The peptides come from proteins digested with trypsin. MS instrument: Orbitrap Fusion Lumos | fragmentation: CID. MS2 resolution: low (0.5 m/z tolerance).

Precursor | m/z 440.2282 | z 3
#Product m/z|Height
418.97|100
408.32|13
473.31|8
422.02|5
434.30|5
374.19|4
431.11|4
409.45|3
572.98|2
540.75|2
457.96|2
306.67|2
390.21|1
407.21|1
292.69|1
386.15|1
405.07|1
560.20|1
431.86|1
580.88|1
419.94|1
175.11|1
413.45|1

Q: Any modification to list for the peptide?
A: Yes, report a TMT 6/10/11-plex tag on the N-terminus and oxidation on M4.

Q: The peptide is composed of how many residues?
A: Length: 9 residues.

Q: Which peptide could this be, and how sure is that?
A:
* (tmt)-RPEM(ox)ADQAR (95%)

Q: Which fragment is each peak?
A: y3 = 374.19, y7^2+ = 418.97, parent-H2O^3+ = 434.30, b6^2+ = 473.31, b8^2+ = 572.98

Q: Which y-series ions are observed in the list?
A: y3 and y7.

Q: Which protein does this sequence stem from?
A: Cytochrome P450 2D26 (Cyp2d26, P10634), residues 347 to 355; the same sequence is also encoded elsewhere (other genes: 2).

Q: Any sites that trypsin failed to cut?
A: The peptide contains none.

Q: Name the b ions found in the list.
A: b6 and b8.